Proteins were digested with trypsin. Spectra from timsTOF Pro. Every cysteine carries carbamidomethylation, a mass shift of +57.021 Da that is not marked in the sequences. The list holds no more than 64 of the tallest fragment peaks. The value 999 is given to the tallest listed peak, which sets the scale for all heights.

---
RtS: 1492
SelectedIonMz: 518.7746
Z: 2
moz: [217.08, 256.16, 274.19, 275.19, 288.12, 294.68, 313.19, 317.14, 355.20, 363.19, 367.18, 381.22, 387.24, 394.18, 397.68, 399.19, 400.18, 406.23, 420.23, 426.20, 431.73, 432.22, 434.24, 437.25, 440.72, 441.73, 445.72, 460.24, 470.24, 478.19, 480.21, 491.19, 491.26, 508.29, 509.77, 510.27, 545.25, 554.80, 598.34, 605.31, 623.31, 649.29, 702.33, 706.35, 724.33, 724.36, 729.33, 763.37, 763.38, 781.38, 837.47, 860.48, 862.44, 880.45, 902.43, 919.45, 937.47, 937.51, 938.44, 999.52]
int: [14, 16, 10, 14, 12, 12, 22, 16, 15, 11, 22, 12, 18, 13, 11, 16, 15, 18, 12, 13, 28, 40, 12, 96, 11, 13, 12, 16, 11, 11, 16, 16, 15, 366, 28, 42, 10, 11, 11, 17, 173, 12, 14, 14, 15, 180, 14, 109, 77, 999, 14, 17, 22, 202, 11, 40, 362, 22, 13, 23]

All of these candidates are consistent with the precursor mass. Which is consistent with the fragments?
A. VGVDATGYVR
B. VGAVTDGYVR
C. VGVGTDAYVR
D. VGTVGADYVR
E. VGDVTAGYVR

Pick C, VGVGTDAYVR. A count of matched b and y ions gives 9 for A, 7 for B, 13 for C, 8 for D and 7 for E.

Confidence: very high
Explained peaks:
mz,ion
217.08,int. TD
256.16,b3
274.19,y2
288.12,int. TDA
313.19,b4
420.23,y3-NH3
431.73,y8-H2O++
437.25,y3
440.72,y8++
460.24,y9-H2O++
491.26,y4-NH3
508.29,y4
509.77,precursor-H2O++
605.31,y5-H2O
623.31,y5
706.35,y6-H2O
724.36,y6
763.37,b8
781.38,y7
862.44,b9
880.45,y8
919.45,y9-H2O
937.47,y9